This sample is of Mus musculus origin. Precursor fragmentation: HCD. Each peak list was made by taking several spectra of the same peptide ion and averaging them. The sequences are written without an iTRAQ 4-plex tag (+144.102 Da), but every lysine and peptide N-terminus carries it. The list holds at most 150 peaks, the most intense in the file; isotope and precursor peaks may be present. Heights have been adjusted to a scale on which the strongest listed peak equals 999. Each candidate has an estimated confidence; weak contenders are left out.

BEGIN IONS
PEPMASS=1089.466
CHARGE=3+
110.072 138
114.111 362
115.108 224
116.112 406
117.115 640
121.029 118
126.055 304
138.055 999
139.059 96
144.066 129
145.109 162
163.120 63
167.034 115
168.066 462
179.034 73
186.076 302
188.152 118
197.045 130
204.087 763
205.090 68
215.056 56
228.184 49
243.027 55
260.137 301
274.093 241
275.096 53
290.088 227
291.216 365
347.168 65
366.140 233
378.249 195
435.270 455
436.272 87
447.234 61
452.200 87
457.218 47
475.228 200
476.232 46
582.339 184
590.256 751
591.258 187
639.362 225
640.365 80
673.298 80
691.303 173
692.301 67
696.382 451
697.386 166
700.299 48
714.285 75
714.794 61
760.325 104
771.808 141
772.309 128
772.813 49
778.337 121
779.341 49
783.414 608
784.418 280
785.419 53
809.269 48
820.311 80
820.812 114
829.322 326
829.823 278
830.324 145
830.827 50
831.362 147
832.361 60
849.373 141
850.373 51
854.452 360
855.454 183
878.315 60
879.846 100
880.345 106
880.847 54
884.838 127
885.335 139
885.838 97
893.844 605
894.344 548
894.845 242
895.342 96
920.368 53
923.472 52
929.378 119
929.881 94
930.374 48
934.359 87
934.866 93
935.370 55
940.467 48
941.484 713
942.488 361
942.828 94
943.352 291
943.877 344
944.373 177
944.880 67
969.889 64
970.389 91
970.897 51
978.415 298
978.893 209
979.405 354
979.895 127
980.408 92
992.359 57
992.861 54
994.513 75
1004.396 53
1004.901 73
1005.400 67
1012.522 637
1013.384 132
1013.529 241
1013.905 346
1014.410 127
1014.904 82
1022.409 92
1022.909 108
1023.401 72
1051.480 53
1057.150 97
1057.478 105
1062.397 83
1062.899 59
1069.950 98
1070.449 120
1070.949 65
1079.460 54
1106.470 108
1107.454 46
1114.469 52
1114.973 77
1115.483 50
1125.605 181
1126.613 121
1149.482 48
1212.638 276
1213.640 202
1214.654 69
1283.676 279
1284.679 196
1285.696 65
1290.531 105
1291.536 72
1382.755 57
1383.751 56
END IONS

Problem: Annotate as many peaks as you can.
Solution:
immonium H 110.072
reporter ion 114.111
reporter ion 115.108
reporter ion 116.112
reporter ion 117.115
intact tag 145.109
b1 260.137
y1 291.216
b2 347.168
y2 378.249
y3 435.270
y3 13C 436.272
a3 447.234
b3-H2O 457.218
b3 475.228
b3 13C 476.232
y4 582.339
b4 590.256
b4 13C 591.258
y5 639.362
y5 13C 640.365
b5-H2O 673.298
b5 691.303
b5 13C 692.301
y6 696.382
y6 13C 697.386
b6-H2O 760.325
b13-H3PO4^2 771.808
b13-H3PO4^2 13C 772.309
b13-H3PO4^2 13C2 772.813
b6 778.337
b6 13C 779.341
y7 783.414
y7 13C 784.418
y7 13C2 785.419
b14-H3PO4^2 829.322
b14-H3PO4^2 13C 829.823
b14-H3PO4^2 13C2 830.324
b14-H3PO4^2 13C3 830.827
b7-H2O 831.362
b7-H2O 13C 832.361
b7 849.373
b7 13C 850.373
y8 854.452
y8 13C 855.454
b14^2 878.315
b15-H3PO4^2 893.844
b15-H3PO4^2 13C 894.344
b15-H3PO4^2 13C2 894.845
b15-H3PO4^2 13C3 895.342
y9-H2O 923.472
y9 941.484
y9 13C 942.488
b8 978.415
b17-H3PO4^2 978.893
b17-H3PO4^2 13C 979.405
b17-H3PO4^2 13C2 979.895
b17-H3PO4^2 13C3 980.408
b16^2 992.359
b16^2 13C 992.861
y10-H2O 994.513
y10 1012.522
y10 13C 1013.529
b18-H3PO4^2 1022.409
b18-H3PO4^2 13C 1022.909
b18-H3PO4^2 13C2 1023.401
b18-H2O^2 1062.397
b18-H2O^2 13C 1062.899
b9 1106.470
b20-H3PO4^2 1114.469
b20-H3PO4^2 13C 1114.973
b20-H3PO4^2 13C2 1115.483
y11 1125.605
y11 13C 1126.613
y12 1212.638
y12 13C 1213.640
y12 13C2 1214.654
y13 1283.676
y13 13C 1284.679
y13 13C2 1285.696
b11-H3PO4 1290.531
b11-H3PO4 13C 1291.536
y14 1382.755
y14 13C 1383.751

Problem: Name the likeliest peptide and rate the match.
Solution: {"DSQDTSAEQS(+79.97)DHDDEVASLASASGGFGSK": "near certain"}

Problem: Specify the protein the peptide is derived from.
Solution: Enhancer of mRNA-decapping protein 4 (Edc4, Q3UJB9), residues 875 to 903.

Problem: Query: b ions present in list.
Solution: b1, b2, b3, b4, b5, b6, b7, b8, b9, b14 and b16.